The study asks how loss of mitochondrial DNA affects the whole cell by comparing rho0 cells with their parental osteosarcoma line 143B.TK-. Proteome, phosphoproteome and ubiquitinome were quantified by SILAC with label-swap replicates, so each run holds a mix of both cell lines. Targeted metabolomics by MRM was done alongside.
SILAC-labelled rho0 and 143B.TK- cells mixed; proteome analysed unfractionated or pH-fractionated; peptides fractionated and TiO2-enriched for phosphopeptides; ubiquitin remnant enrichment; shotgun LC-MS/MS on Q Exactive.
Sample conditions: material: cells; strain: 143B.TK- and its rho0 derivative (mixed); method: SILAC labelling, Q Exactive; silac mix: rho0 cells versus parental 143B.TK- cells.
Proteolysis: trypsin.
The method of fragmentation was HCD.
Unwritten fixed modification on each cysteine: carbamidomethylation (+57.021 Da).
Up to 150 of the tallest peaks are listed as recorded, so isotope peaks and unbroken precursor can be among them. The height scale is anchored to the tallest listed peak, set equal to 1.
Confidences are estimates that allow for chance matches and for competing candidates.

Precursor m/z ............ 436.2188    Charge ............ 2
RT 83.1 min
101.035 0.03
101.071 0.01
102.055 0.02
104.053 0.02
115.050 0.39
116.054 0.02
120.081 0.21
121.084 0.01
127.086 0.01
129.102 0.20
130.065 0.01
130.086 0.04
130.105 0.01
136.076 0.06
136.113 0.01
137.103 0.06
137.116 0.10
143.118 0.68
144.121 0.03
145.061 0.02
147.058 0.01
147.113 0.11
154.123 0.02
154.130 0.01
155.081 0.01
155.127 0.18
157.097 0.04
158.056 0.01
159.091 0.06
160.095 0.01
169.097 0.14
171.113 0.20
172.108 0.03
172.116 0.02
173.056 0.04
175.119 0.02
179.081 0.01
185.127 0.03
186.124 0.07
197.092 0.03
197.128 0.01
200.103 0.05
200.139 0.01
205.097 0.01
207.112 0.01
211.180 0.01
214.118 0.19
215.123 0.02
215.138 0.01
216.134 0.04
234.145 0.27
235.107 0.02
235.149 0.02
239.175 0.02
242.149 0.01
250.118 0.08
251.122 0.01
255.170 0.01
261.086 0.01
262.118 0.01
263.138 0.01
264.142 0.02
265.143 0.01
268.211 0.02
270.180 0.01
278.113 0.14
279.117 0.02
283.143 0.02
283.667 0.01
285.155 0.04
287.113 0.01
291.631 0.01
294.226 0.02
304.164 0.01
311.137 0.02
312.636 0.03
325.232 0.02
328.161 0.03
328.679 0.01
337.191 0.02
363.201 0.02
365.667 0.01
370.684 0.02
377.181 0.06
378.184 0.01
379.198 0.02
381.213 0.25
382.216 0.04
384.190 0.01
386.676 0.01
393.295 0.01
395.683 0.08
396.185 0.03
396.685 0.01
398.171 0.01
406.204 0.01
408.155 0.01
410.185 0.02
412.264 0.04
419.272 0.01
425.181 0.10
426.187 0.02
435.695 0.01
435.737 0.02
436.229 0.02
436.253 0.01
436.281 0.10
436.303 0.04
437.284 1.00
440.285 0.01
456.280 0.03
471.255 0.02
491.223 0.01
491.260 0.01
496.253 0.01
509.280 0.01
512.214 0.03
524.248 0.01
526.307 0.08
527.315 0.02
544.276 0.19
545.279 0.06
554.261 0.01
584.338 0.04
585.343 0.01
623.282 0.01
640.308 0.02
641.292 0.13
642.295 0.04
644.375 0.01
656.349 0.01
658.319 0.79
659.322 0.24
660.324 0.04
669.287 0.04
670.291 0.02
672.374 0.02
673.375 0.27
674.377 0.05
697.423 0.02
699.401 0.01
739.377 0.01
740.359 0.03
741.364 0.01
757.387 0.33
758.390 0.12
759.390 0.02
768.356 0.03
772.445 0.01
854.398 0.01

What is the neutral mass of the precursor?
870.423 Da, where the mass equals 2 times (m/z − 1.00728).

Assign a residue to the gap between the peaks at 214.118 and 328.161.
Gap: 114.043 | Match: asparagine (N) | Residue mass: 114.043

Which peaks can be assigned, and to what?
b1 115.050
b1 isotope 116.054
Imm-F 120.081
Imm-F isotope 121.084
y1-H2O 129.102
y1-NH3 130.086
y1-H2O isotope 130.105
Imm-Y 136.076
y1 147.113
a2 186.124
internal FS-CO 207.112
b2 214.118
b2 isotope 215.123
y2-H2O 216.134
y2 234.145
internal FS 235.107
y2 isotope 235.149
internal NY-CO 250.118
internal NY-CO isotope 251.122
internal NY 278.113
internal NY isotope 279.117
b3-NH3 311.137
b3 328.161
y3-H2O 363.201
y6-NH3++ 370.684
internal VNY 377.181
internal VNY isotope 378.184
y6++ 379.198
y3 381.213
y3 isotope 382.216
internal YFS 398.171
internal NYF 425.181
internal NYF isotope 426.187
b4 491.223
internal NYFS 512.214
internal VNYF 524.248
y4 544.276
y4 isotope 545.279
y5-H2O 640.308
y5-NH3 641.292
y5-NH3 isotope 642.295
y5 658.319
y5 isotope 659.322
y5 2nd isotope 660.324
y6-H2O 739.377
y6-NH3 740.359
y6-NH3 isotope 741.364
y6 757.387
y6 isotope 758.390
y6 2nd isotope 759.390

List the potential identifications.
[Carbamyl]-AVNYFSK (confident, 99%)

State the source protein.
Clathrin heavy chain 1 (CLTC, Q00610), residues 1435 to 1441.

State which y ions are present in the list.
y1, y2, y3, y4, y5 and y6.